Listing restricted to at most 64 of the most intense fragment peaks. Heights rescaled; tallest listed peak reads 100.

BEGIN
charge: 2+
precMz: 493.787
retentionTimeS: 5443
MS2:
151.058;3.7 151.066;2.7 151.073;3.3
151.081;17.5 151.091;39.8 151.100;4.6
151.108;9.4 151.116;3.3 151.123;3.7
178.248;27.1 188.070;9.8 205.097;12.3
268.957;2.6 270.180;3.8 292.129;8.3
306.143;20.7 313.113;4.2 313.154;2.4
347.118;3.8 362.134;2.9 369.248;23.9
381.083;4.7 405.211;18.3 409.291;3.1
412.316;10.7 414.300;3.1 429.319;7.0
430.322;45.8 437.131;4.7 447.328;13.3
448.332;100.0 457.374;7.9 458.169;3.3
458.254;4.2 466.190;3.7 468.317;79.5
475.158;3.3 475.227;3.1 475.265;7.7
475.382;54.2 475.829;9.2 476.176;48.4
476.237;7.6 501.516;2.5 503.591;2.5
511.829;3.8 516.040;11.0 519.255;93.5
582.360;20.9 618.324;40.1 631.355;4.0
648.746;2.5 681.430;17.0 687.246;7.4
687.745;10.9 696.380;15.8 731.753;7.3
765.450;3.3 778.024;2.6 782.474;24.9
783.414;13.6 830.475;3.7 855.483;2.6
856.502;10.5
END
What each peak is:
519.255	y(4)
468.317	b(5)
618.324	y(5)
782.474	b(8)
369.248	b(4)
582.360	b(6)
306.143	y(2)
405.211	y(3)
681.430	b(7)
205.097	y(1)
270.180	b(3)
830.475	y(7)
765.450	b(8)-NH3
First choice: GVLVVNVTW [very high, 99%]
Mods: none; Molecular formula: C47H75N11O12; Share of listed intensity explained: 38%; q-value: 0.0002; Protein match: Zinc finger protein 608 (ZNF608, Q9ULD9); Residues: 388-396; Measured neutral mass: 985.559 Da; Stretches of unproven order: G1-V2

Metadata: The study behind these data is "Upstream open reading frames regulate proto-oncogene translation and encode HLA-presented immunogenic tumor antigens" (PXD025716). Material from Homo sapiens was analysed. Experimental condition: material: CD34-enriched hematopoietic progenitor cells from mobilized blood; clinical group: benign (no hematological malignancy); extract: HLA class I peptides (W6/32 immunoaffinity); method: nano-LC-MS/MS, Orbitrap Fusion Lumos, CID, positive. The peptides under study were measured in the absence of a protease digestion step. Fragmentation type: CID.